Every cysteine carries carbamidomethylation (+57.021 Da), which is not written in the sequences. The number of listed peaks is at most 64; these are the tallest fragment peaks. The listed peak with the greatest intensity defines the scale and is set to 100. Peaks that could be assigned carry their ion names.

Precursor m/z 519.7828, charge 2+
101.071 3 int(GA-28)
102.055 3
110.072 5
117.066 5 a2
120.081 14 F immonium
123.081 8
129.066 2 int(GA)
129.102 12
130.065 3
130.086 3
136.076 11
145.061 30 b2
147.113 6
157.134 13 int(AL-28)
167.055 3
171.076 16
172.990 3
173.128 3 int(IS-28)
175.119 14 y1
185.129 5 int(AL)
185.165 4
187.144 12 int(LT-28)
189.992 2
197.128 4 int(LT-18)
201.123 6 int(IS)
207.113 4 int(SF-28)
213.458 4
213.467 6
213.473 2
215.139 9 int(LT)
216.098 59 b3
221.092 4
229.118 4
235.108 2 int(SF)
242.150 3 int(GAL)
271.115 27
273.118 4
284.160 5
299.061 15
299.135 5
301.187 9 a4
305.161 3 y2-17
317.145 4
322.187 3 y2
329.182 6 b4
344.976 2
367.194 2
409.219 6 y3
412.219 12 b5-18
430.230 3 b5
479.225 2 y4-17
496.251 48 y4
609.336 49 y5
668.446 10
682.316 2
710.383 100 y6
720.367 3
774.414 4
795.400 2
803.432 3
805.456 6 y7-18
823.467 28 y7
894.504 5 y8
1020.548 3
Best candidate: SGALTISSFR
P(correct): 99%
Error: +0.5 ppm
Explained intensity: 71%
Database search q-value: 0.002
Precursor neutral mass: 1037.551 Da
Specificity: one end was not made by the enzyme

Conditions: Material from Nicotiana benthamiana was analysed. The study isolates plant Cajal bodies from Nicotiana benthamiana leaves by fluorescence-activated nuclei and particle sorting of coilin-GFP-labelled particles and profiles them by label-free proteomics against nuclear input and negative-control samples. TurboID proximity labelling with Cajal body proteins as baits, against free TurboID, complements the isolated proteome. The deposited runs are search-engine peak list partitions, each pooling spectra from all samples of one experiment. Conditions of this sample: material: leaf; extract: streptavidin-enriched biotinylated proteins; treatment: biotin labelling; method: Q Exactive HF, top7; pooled peak list. The peptides come from proteins digested with trypsin. Fragment peaks have been charge-reduced to 1+ wherever their charge could be determined.